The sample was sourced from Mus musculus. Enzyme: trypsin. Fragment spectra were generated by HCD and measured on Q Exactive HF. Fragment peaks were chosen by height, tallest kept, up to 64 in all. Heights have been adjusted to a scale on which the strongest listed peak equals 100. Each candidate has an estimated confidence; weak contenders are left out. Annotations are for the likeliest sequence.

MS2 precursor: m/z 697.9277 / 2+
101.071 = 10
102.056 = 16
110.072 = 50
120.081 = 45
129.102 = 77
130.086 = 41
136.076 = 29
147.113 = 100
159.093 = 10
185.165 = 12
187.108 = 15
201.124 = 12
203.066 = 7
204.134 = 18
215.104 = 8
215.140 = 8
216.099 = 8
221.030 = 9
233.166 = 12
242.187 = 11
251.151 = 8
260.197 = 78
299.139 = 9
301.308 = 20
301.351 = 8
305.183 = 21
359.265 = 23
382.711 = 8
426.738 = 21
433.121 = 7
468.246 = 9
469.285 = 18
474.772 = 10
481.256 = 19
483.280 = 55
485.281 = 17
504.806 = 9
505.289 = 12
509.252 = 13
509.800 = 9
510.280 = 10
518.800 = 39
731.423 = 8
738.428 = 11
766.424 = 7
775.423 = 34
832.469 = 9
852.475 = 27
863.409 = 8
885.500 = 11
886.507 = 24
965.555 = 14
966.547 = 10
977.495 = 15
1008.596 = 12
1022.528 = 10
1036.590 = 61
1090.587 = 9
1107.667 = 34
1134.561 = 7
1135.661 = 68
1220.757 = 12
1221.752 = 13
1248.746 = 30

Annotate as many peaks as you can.
y1 +K: 147.11
y2 +L: 260.20
y3 +V: 359.27
b3 +GSA: 216.10
b5 +LR: 485.28
b8 +GPV: 738.43
b9 +N: 852.48
b9++: 426.74
b10 +L: 965.56
b10++: 483.28
b11 +A: 1036.59
b11++: 518.80
b12 +V: 1135.66
b13 +L: 1248.75
y1-H2O: 129.10
y1-NH3: 130.09
y2-H2O: 242.19
b10-NH3++: 474.77
b11-H2O++: 509.80
b11-NH3++: 510.28
a11: 1008.60
a12: 1107.67
a13: 1220.76
a13 13C: 1221.75

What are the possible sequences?
GSALRGPVNLAVLK (confident, 99%)

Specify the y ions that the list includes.
y1, y2 and y3.